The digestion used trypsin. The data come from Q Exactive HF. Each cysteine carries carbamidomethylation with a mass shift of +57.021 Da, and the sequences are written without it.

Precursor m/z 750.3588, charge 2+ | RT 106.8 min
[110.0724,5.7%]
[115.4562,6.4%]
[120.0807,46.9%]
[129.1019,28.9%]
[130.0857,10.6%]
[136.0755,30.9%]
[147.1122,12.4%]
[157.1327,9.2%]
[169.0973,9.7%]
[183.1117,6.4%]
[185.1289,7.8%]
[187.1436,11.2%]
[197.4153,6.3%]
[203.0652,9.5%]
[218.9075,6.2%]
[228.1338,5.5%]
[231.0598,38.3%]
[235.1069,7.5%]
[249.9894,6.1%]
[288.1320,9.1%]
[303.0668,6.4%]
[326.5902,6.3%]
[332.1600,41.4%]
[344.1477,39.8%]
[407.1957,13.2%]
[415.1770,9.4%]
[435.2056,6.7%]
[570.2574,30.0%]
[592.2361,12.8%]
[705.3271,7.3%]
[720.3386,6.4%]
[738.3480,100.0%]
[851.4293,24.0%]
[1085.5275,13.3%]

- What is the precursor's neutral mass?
  Taking the proton mass 1.00728 off the m/z and then multiplying by 2 gives 1498.703 Da.

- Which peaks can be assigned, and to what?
  immonium F (120.0807), y1-18 (129.1019), y1-17 (130.0857), immonium Y (136.0755), y1 (147.1122), internal-IA-28 (157.1327), internal-PA (169.0973), internal-IA (185.1289), a2 (203.0652), b2 (231.0598), internal-SF (235.1069), internal-PAY (332.1600), b3 (344.1477), y3 (407.1957), b4 (415.1770), y4 (570.2574), internal-PAYME (592.2361), y6-18 (720.3386), y6 (738.3480), y7 (851.4293), y9 (1085.5275)

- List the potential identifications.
  1) DDIASFLPAYMEK: 99%

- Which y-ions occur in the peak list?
  y1, y3, y4, y6, y7 and y9.

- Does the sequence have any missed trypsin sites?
  No.

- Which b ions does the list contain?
  b2, b3 and b4.

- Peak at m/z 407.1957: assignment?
  At m/z 407.1957: y3, corresponding to the last 3 residues (MEK), charge 1+.